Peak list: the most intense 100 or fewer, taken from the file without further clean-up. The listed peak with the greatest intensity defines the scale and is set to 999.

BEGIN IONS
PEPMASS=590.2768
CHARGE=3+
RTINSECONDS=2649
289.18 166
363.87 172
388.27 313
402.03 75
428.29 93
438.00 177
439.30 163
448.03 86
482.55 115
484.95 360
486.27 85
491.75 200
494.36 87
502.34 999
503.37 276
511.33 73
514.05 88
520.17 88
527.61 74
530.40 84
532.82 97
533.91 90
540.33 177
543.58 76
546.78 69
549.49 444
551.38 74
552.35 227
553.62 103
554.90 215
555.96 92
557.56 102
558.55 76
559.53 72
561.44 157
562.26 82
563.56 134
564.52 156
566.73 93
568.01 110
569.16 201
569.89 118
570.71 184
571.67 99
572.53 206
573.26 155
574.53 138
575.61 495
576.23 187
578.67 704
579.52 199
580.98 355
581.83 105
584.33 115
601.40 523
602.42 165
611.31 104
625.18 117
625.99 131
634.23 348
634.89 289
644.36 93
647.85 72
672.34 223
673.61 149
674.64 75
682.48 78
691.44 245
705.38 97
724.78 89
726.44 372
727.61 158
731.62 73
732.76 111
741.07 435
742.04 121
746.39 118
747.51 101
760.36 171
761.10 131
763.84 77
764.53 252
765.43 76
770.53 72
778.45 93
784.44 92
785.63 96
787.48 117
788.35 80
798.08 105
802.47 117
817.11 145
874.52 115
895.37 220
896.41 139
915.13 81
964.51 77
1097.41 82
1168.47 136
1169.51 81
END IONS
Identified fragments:
| m/z | ion |
|---|---|
| 289.18 | y2 |
| 388.27 | y3 |
| 438.00 | y8^2 |
| 491.75 | b8^2 |
| 502.34 | y4 |
| 549.49 | b9^2 |
| 601.40 | y5 |
| 602.42 | y5 isotope |
| 634.23 | b11^2 |
| 672.34 | y6 |
| 682.48 | b12-H2O^2 |
| 691.44 | b12^2 |
| 741.07 | b13^2 |
| 746.39 | b6-H2O |
| 787.48 | y7 |
| 798.08 | b14^2 or y14-H2O^2 |
| 874.52 | y8 |
| 895.37 | b7 |
| 896.41 | b7 isotope |
| 964.51 | b8-H2O |
| 1097.41 | b9 |
| 1168.47 | b10 |
| 1169.51 | b10 isotope |
Candidates:
- RFDDETMSDAVNVNR: 0.99
Mods: none | Formula: C71H113N23O28S | Calculated mass: 1767.7846 Da | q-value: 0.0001 | Precursor neutral mass: 1767.809 Da

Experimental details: Recorded for this sample: organism: Azotobacter chroococcum; strain: NCIMB 8003; material: cells. The proteins were cleaved with trypsin. Spectra from Orbitrap Fusion, fragmentation method CID. MS2 resolution: low (0.5 m/z tolerance).